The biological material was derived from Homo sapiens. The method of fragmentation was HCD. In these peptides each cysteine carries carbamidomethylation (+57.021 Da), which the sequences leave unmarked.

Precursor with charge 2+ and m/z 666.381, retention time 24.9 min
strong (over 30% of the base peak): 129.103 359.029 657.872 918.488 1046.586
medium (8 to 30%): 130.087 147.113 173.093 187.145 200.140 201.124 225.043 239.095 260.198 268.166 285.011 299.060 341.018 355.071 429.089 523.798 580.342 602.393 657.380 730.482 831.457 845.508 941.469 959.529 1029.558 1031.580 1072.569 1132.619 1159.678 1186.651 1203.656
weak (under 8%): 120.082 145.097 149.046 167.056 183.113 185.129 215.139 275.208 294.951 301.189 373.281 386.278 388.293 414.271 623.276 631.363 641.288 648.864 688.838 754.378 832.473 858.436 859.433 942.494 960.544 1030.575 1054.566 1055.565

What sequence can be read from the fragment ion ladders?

The precursor ion (m/z 666.381, charge 2+) has a neutral mass of 1330.747 Da.

Reading from the C-terminal end, the y series starts at water plus a proton (19.018):
y1 147.113: +128.095 = K
y2 260.198: +113.085 = L/I
y3 373.281: +113.083 = L/I
y ion 602.393: +229.112 = maybe Q + T; order not shown
y ion 831.457: +229.064 = maybe D + N; order not shown
y ion 918.488: +87.031 = S
y ion 1031.580: +113.092 = L/I
y ion 1132.619: +101.039 = T
y ion 1203.656: +71.037 = A
Gap between the last y ion and the whole peptide (MH+): 128.10 = K

b ions, from the N-terminus, starting at a proton (1.007):
b2 200.140: +199.133 = maybe A + K; order not shown
b3 301.189: +101.049 = T
b4 414.271: +113.082 = L/I
b ion 858.436: +444.165 = a gap, not read here
b ion 1072.569: +214.133 = maybe L/I + T; order not shown
From the last b ion to the whole peptide (MH+ - H2O): 241.18 = maybe K + L/I; order not shown

b 858.436 plus y 602.393 differs from the neutral mass plus two protons by 128.07 = maybe Q, or A + G; order not shown
b 858.436 plus y 373.281 differs from the neutral mass plus two protons by 101.04 = T

Combined: KATLS<229.064><128.07>TLLK. These steps give only the mass of each gap. Any L could be I.

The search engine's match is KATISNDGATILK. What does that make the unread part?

Gap 229.064 -> ND (229.070)
Gap 128.07 -> GA (128.059)
Its calculated mass is 1330.746 Da, and the precursor gives 1330.747.

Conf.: very high
Marked peaks: [(129.103, "y(1)-H2O"), (130.087, "y(1)-NH3"), (147.113, "y(1)"), (183.113, "b(2)-NH3"), (200.140, "b(2)"), (260.198, "y(2)"), (301.189, "b(3)"), (373.281, "y(3)"), (386.278, "a(4)"), (414.271, "b(4)"), (602.393, "y(6)"), (657.380, "p-H2O^2+"), (657.872, "p-NH3^2+"), (831.457, "y(8)"), (858.436, "b(9)"), (918.488, "y(9)"), (941.469, "b(10)-H2O"), (1031.580, "y(10)"), (1054.566, "b(11)-H2O"), (1055.565, "b(11)-H2O iso1"), (1072.569, "b(11)"), (1132.619, "y(11)"), (1186.651, "y(12)-NH3"), (1203.656, "y(12)")]